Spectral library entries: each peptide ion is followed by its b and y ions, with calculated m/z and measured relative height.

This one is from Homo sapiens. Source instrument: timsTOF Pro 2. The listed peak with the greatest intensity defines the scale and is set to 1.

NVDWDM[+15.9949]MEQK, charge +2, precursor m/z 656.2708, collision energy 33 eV
• 329.146(1.00) b3
• 515.225(0.64) b4
• 682.290(0.59) y5
• 797.317(0.51) y6
• 983.396(0.28) y7
• 1098.423(0.97) y8

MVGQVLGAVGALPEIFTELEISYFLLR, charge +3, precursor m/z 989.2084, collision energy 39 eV
• 288.203(0.41) y2
• 515.265(0.50) b5
• 548.355(0.43) y4
• 628.349(0.21) b6
• 711.419(0.69) y5
• 756.407(0.67) b8
• 798.451(0.40) y6
• 855.476(1.00) b9
• 935.503(0.59) y15 2+
• 1040.578(0.36) y8
• 1282.704(0.41) y10

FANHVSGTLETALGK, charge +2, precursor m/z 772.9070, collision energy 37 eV
• 204.134(0.77) y2
• 317.218(0.85) y3
• 333.156(0.69) b3
• 388.255(0.75) y4
• 470.215(0.38) b4
• 489.303(0.40) y5
• 569.283(1.00) b5
• 618.346(0.83) y6
• 656.315(0.21) b6
• 814.384(0.75) b8
• 832.477(0.71) y8
• 889.499(0.75) y9
• 927.468(0.46) b9
• 976.531(0.54) y10
• 1075.599(0.50) y11
• 1212.658(0.40) y12
• 1228.596(0.65) b12

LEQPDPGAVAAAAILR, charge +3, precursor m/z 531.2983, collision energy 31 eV
• 288.203(0.15) y2
• 371.193(0.37) b3
• 401.287(0.34) y3
• 472.324(0.91) y4
• 543.361(0.37) y5
• 583.272(0.64) b5
• 614.398(1.00) y6
• 685.436(0.97) y7
• 737.346(0.19) b7
• 784.504(0.34) y8
• 808.384(0.79) b8
• 1009.615(0.73) y11